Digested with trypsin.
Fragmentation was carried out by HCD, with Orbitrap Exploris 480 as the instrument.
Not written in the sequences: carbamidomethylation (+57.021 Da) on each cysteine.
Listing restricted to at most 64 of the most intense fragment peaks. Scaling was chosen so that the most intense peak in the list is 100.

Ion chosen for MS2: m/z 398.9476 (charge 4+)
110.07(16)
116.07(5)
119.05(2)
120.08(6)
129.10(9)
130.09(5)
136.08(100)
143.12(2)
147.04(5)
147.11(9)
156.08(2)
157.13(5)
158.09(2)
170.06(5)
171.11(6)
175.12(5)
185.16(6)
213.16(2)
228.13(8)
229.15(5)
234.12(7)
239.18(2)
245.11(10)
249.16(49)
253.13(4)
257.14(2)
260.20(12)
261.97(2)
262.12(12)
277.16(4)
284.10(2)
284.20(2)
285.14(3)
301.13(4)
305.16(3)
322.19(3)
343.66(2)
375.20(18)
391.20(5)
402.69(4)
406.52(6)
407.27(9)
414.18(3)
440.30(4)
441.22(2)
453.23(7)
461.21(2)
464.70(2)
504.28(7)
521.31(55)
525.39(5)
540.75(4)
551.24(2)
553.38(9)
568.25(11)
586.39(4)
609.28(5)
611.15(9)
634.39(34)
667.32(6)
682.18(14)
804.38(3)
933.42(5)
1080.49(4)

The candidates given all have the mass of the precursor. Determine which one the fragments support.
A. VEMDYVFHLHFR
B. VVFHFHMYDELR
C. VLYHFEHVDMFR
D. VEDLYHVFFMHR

Which one? C, VLYHFEHVDMFR.

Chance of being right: 99%
Fragment assignments: 136.08 = imm Y; 110.07 = imm H; 568.25 = y4; 453.23 = y3; 120.08 = imm F; 667.32 = y5; 406.52 = y9^3+; 185.16 = a2; 609.28 = y9^2+; 175.12 = y1; 933.42 = y7; 1080.49 = y8; 540.75 = y8^2+; 402.69 = y6^2+; 804.38 = y6; 305.16 = y2-NH3; 322.19 = y2; 414.18 = int. HFE; 551.24 = int. HFEH; 213.16 = b2; 158.09 = y1-NH3